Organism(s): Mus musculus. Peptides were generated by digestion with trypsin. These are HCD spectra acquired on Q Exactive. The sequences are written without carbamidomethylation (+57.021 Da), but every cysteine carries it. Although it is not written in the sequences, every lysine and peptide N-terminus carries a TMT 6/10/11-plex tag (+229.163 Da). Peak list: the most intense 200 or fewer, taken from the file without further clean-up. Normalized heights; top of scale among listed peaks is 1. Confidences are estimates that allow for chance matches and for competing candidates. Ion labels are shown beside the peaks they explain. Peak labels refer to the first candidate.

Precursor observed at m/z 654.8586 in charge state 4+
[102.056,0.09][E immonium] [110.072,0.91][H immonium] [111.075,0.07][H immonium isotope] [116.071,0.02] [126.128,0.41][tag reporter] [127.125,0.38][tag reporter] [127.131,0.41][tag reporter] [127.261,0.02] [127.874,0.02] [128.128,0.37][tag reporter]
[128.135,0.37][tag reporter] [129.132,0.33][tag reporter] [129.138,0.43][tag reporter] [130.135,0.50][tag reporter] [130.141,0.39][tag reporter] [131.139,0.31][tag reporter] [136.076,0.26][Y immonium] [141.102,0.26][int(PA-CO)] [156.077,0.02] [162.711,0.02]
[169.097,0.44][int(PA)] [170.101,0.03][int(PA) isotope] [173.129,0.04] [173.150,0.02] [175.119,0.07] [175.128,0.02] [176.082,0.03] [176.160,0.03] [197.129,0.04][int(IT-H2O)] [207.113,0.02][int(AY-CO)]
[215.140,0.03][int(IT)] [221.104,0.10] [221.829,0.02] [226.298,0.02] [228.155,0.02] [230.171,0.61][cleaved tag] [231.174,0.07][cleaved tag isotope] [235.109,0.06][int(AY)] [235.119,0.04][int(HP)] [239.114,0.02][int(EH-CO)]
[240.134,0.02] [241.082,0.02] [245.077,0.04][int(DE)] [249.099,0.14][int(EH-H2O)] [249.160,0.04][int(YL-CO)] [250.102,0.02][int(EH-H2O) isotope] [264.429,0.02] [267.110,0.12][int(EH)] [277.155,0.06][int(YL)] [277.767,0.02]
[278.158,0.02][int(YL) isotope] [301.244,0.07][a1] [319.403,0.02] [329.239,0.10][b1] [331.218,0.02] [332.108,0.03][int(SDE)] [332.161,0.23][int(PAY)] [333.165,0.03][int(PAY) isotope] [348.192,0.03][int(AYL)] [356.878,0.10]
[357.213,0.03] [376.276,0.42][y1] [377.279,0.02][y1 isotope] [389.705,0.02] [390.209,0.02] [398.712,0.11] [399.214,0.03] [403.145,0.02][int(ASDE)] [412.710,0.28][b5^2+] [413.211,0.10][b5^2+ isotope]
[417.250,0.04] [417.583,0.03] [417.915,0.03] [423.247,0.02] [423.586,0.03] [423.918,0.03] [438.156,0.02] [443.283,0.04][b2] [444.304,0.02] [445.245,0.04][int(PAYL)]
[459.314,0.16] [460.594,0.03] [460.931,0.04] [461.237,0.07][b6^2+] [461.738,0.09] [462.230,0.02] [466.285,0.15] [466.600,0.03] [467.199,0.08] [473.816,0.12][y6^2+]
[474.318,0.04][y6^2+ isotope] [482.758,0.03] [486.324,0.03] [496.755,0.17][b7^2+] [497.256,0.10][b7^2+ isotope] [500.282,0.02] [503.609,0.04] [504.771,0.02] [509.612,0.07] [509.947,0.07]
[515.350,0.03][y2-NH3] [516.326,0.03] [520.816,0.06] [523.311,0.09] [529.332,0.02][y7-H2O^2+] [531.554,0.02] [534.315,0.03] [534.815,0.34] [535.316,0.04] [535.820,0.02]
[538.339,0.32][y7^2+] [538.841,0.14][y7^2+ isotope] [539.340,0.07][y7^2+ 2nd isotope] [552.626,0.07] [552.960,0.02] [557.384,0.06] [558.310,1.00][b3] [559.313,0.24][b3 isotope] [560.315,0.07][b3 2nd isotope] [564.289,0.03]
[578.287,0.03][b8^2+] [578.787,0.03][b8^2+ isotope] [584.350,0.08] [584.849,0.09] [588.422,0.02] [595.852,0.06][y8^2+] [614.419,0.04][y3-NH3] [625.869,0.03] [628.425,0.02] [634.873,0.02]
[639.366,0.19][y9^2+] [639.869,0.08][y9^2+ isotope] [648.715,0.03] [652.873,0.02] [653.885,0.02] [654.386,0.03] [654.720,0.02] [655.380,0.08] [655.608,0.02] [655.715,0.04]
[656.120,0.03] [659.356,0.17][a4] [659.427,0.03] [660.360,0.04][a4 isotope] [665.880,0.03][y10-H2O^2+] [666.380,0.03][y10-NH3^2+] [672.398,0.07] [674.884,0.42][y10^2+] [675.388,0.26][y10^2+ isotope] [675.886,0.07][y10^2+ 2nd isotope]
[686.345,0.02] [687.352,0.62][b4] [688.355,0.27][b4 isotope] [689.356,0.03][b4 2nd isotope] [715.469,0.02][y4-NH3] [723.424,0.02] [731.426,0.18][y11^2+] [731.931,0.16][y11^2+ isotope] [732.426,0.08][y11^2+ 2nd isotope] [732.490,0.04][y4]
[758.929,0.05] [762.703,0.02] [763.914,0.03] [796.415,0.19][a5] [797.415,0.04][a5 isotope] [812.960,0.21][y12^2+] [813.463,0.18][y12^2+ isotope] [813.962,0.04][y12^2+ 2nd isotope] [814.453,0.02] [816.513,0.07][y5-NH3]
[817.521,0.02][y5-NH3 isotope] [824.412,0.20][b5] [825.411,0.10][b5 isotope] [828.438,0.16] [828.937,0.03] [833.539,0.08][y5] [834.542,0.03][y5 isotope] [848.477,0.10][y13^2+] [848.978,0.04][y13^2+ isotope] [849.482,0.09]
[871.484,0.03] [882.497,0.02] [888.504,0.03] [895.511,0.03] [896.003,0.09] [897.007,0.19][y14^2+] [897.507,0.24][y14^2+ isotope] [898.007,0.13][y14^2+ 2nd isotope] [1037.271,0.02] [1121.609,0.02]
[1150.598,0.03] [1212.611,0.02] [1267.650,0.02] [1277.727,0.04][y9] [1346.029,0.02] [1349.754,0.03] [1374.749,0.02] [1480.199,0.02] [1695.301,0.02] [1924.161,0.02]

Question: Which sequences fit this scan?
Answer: VNDEHPAYLASDEITTVRK [99%]